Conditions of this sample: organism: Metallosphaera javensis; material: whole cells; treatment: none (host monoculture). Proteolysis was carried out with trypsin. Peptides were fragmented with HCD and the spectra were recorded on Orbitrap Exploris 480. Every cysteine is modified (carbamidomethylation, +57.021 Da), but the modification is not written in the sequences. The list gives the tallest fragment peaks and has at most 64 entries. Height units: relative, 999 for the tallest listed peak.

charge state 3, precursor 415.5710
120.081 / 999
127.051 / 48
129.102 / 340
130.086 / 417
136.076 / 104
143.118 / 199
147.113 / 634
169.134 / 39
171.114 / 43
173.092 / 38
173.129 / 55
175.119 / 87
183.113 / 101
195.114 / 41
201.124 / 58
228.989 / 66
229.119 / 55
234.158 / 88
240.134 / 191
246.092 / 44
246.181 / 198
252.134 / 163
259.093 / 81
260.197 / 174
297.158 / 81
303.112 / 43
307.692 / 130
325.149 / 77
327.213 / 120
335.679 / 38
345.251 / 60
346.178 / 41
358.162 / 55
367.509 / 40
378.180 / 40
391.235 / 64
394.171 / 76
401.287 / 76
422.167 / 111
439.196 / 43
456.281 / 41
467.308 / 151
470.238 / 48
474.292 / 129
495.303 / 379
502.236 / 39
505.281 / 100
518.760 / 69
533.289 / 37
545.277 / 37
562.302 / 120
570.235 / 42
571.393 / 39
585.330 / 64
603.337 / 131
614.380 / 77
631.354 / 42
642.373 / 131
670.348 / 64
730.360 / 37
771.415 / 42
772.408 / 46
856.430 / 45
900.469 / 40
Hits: not identified
Neutral mass: 1243.691 Da